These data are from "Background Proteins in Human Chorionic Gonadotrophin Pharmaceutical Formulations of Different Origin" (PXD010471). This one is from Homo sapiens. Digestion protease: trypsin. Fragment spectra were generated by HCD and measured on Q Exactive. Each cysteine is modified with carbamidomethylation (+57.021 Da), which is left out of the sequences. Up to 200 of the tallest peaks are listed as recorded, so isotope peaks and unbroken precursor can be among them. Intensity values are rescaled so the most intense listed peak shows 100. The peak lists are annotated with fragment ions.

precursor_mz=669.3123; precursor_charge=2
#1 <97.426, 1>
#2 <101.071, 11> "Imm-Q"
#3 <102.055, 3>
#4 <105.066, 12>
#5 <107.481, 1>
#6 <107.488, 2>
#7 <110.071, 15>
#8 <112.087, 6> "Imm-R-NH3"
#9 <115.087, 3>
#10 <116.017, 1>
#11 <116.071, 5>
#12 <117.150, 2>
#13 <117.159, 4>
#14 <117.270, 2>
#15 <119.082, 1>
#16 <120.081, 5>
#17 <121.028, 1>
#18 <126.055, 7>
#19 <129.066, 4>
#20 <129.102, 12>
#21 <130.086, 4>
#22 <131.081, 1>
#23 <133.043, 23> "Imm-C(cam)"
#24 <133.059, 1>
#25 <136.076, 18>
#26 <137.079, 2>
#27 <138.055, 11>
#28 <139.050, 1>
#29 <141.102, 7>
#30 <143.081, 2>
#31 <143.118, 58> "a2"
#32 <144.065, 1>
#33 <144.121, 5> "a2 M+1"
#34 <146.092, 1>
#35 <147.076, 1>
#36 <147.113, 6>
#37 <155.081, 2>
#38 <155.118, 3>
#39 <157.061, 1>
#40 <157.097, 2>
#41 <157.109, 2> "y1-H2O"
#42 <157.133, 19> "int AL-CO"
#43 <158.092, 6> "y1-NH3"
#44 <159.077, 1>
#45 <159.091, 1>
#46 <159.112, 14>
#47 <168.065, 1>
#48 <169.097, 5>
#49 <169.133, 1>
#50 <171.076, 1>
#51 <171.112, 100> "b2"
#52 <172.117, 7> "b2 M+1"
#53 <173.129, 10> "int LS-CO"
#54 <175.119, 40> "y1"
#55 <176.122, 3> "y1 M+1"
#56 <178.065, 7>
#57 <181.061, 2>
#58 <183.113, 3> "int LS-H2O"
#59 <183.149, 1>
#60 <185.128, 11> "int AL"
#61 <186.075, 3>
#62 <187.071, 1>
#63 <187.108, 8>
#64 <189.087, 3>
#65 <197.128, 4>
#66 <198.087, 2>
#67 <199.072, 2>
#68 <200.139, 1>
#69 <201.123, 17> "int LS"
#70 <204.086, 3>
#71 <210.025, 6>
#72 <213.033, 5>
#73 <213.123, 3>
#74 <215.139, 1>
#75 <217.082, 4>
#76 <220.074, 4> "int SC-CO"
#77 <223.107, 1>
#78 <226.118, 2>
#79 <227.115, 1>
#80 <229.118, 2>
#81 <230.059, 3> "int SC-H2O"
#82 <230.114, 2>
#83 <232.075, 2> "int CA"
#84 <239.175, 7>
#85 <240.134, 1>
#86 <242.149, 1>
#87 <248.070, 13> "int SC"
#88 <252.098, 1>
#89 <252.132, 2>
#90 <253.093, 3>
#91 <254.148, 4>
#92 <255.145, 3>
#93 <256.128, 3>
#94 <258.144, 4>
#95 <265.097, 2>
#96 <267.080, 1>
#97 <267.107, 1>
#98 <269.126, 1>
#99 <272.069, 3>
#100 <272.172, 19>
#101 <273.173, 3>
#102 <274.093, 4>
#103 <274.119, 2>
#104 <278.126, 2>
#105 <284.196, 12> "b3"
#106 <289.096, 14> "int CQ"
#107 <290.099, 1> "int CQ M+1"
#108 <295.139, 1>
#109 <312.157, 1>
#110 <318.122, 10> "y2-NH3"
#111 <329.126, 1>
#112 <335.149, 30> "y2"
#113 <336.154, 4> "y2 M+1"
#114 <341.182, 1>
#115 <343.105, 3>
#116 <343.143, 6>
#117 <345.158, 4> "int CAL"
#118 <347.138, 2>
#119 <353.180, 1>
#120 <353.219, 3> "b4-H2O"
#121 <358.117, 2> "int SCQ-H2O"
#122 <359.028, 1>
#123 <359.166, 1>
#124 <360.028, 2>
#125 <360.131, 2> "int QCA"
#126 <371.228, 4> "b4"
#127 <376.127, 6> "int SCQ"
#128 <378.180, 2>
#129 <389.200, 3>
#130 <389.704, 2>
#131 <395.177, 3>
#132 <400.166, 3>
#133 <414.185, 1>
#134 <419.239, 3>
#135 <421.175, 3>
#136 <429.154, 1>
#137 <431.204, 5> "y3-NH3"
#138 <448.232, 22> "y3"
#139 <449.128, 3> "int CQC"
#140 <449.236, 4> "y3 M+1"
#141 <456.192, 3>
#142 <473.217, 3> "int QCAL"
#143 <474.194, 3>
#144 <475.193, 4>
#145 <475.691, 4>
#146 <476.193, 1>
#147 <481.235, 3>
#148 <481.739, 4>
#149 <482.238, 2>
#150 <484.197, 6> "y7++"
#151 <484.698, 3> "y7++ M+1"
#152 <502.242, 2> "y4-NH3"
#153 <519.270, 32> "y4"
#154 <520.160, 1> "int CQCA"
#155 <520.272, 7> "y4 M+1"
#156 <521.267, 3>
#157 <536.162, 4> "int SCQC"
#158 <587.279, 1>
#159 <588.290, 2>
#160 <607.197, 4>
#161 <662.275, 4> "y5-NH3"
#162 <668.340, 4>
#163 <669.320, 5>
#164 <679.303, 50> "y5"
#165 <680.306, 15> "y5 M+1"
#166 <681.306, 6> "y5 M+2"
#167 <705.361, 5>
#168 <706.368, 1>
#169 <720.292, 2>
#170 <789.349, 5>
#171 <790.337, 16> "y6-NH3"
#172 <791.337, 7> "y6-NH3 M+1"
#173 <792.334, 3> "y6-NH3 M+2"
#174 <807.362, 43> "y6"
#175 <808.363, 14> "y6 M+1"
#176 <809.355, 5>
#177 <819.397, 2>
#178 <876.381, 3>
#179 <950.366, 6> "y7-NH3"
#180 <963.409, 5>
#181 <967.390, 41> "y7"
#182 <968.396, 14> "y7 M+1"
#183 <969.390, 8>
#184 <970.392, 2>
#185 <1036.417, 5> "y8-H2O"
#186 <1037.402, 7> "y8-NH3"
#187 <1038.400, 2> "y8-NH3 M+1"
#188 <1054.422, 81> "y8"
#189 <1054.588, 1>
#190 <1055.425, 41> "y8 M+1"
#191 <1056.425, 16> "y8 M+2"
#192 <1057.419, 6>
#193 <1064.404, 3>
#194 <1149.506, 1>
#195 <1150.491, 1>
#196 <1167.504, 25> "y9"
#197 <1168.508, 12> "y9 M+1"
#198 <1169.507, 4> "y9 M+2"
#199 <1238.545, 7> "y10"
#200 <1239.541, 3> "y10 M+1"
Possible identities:
- VALSCQCALCR (99%)
Modifications: only the fixed ones; Elemental formula: C52H92N18O17S3; Calculated mass: 1336.6050 Da; Precursor error: +3.8 ppm; Share of listed intensity explained: 68%; Cleavages seen: 10 of 10; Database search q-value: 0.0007; Specificity: one end was not made by the enzyme; Stretches of unproven order: none